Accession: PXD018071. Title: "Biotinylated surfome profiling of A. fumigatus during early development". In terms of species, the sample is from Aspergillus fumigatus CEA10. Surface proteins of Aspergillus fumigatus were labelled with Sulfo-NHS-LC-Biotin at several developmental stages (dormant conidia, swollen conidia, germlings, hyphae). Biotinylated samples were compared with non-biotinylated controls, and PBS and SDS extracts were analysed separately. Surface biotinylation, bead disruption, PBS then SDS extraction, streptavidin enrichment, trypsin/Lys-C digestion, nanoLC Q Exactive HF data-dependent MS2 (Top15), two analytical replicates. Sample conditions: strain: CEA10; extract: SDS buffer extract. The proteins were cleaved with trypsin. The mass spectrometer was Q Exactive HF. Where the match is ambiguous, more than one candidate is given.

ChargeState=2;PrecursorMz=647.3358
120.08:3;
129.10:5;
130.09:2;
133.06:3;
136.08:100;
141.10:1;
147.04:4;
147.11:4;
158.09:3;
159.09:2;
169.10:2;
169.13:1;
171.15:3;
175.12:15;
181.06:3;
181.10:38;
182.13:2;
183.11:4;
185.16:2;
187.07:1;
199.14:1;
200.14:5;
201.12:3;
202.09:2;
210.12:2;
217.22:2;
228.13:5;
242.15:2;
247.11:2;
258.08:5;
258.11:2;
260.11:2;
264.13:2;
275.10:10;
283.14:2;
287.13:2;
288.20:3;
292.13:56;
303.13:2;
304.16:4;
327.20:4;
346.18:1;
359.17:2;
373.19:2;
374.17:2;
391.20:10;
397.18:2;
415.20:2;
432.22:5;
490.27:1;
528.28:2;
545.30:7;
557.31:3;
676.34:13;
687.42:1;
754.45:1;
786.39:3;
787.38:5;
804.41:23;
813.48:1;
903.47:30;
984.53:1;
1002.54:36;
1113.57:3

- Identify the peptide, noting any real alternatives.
  YQVVQMLQER (prob. 99%)

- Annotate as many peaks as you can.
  {"136.08": "Imm-Y", "292.13": "b2", "1002.54": "y8", "903.47": "y7", "804.41": "y6", "175.12": "y1", "676.34": "y5", "275.10": "b2-NH3", "391.20": "b3", "545.30": "y4", "228.13": "internal QV", "200.14": "internal QV-CO", "787.38": "y6-NH3", "432.22": "y3", "327.20": "internal QVV", "304.16": "y2", "1113.57": "y9-NH3", "786.39": "y6-H2O", "171.15": "internal VV-CO", "158.09": "y1-NH3", "242.15": "internal LQ", "359.17": "internal VQM", "373.19": "b3-H2O", "258.11": "internal QE", "528.28": "y4-NH3", "415.20": "y3-NH3", "287.13": "y2-NH3", "374.17": "b3-NH3", "264.13": "a2", "260.11": "internal QM", "490.27": "b4", "984.53": "y8-H2O", "199.14": "internal VV"}

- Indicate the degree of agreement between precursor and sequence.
  Calculated m/z: 647.3346; error: +1.8 ppm.

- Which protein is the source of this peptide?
  Plasma membrane ATPase (KXV57_006029, A0A8H4IC35), residues 688 to 697.

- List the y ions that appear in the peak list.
  y1, y2, y3, y4, y5, y6, y7 and y8.